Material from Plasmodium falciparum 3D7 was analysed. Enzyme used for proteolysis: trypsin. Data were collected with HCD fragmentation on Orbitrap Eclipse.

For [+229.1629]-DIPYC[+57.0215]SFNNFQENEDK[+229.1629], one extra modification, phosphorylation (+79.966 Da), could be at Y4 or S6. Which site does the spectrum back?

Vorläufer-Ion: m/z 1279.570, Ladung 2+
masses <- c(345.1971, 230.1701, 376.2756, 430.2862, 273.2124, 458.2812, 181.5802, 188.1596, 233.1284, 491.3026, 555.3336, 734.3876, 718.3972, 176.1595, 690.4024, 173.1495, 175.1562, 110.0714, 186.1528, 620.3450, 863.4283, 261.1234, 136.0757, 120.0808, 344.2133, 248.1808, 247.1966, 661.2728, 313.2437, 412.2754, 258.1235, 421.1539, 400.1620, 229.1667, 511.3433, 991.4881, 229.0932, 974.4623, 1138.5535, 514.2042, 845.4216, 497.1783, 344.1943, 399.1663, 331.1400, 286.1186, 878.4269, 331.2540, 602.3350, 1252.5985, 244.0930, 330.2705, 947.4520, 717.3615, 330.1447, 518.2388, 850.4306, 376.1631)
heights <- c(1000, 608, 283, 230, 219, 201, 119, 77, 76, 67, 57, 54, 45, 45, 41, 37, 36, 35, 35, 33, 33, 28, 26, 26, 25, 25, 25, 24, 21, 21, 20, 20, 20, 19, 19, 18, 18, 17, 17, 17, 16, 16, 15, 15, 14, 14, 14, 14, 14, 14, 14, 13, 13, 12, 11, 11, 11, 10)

Site = S6; peptide = [+229.1629]-DIPYC[+57.0215]S[+79.9663]FNNFQENEDK[+229.1629]. Localization to S6 is in line with b4 at 718.3972 and b5 at 878.4269; localization to Y4 is not.

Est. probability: 99%
Peak annotations:
- b1, 345.1971
- cleaved tag, 230.1701
- y1, 376.2756
- a2, 430.2862
- b2, 458.2812
- PY-CO internal, 233.1284
- y2, 491.3026
- b3, 555.3336
- y4, 734.3876
- b4, 718.3972
- a4, 690.4024
- y3, 620.3450
- y5, 863.4283
- PY internal, 261.1234
- imm Y, 136.0757
- imm F, 120.0808
- PYC[+57.0215] internal, 421.1539
- y6, 991.4881
- NN internal, 229.0932
- y6-NH3, 974.4623
- y7, 1138.5535
- y5-H2O, 845.4216
- b5, 878.4269
- y3-H2O, 602.3350
- y8, 1252.5985
- EN internal, 244.0930
- b6-H3PO4, 947.4520
- y4-NH3, 717.3615
- a5, 850.4306
- FNN internal, 376.1631